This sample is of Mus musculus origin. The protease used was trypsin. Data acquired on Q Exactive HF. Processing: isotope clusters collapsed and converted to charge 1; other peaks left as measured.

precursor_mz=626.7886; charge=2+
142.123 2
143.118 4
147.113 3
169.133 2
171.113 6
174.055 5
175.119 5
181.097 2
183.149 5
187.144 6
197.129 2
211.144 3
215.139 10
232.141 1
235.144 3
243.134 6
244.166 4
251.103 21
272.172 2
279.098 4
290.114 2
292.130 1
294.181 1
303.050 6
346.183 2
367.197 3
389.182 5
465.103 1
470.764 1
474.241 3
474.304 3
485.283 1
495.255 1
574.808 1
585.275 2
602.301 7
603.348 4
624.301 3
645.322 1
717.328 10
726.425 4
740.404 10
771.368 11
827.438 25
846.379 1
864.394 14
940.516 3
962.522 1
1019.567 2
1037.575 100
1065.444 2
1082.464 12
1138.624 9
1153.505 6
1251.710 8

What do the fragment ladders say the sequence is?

The precursor, m/z 626.7886 with charge state 2+, has neutral mass 1251.563 Da.

Stepping through the y ions from the C-terminus, beginning from water plus a proton (19.018):
y1 175.119: +156.101 = R
y2 232.141: +57.022 = G
y3 346.183: +114.042 = N
y4 474.241: +128.058 = Q
y5 602.301: +128.060 = Q
y6 717.328: +115.027 = D
y7 864.394: +147.066 = F
y? 1082.464: +218.070 = maybe A + M(+15.99), or M + S; order not shown
y? 1153.505: +71.041 = A
Delta mass, final y ion to intact peptide (MH+): 99.06 = V

Reading from the N-terminal end, the b series starts at a proton (1.007):
b2 171.113: +170.106 = maybe A + V, or G + L/I; order not shown
b? 389.182: +218.069 = maybe A + M(+15.99), or M + S; order not shown

Result: VA<gap 218.069>FDQQNGR, incomplete where a mass is shown.

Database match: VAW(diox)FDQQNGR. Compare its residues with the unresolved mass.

218.069 Da is W(diox), whose residues add up to 218.069.
Whole peptide: calculated 1251.563 Da, measured 1251.563.

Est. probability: 90%
Assignments: 143.12 = a2; 171.11 = b2; 175.12 = y1; 232.14 = y2; 346.18 = y3; 389.18 = b3; 474.24 = y4; 585.28 = y5-17; 602.30 = y5; 717.33 = y6; 846.38 = y7-18; 864.39 = y7; 1065.44 = y8-17; 1082.46 = y8; 1153.51 = y9